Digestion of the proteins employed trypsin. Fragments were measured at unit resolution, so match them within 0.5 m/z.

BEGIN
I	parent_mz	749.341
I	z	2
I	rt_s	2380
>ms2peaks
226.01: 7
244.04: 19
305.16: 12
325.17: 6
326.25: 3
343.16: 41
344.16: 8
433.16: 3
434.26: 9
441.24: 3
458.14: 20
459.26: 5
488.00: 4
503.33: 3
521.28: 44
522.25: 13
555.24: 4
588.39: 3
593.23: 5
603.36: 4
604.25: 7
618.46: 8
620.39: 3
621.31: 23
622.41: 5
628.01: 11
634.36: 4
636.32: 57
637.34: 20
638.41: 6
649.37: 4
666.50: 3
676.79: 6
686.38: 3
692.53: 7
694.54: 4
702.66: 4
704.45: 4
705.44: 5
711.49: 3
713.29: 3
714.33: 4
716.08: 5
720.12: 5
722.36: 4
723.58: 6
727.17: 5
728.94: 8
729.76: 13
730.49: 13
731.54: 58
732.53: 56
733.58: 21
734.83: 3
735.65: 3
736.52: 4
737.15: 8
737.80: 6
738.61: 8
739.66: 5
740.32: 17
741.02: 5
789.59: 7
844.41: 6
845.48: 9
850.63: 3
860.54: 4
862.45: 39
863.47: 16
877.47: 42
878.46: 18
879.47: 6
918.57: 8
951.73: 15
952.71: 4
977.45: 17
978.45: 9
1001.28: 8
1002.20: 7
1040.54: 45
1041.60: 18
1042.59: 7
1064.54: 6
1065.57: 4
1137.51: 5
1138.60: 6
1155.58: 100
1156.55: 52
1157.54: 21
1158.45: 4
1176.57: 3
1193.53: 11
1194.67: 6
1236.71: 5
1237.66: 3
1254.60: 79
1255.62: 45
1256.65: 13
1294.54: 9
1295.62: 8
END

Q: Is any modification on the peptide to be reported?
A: No, none to report.

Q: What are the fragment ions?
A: 244.04 (b2), 305.16 (y3), 325.17 (b3-H2O), 343.16 (b3), 434.26 (y4), 441.24 (b4-NH3), 458.14 (b4), 459.26 (b4 isotope), 503.33 (y5-H2O), 521.28 (y5), 522.25 (y5 isotope), 593.23 (a5), 603.36 (b5-H2O), 604.25 (b5-NH3), 621.31 (b5), 622.41 (b5 isotope), 628.01 (y11++), 636.32 (y6), 637.34 (y6 isotope), 740.32 (p-H2O++), 844.41 (b7-H2O), 845.48 (b7-NH3), 862.45 (b7), 863.47 (b7 isotope), 877.47 (y8), 878.46 (y8 isotope), 977.45 (b8), 978.45 (b8 isotope), 1040.54 (y9), 1041.60 (y9 isotope), 1064.54 (b9), 1065.57 (b9 isotope), 1137.51 (y10-H2O), 1138.60 (y10-NH3), 1155.58 (y10), 1156.55 (y10 isotope), 1176.57 (b10-NH3), 1193.53 (b10), 1194.67 (b10 isotope), 1254.60 (y11), 1255.62 (y11 isotope), 1294.54 (b11), 1295.62 (b11 isotope)

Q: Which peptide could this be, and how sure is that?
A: NEVDYQIDSETGK
Confidence: very strong

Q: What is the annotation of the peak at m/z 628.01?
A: Ion: y11++. m/z: 628.01. Corresponds to the last 11 residues (VDYQIDSETGK), charge 2+.

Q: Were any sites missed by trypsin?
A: Count: 0.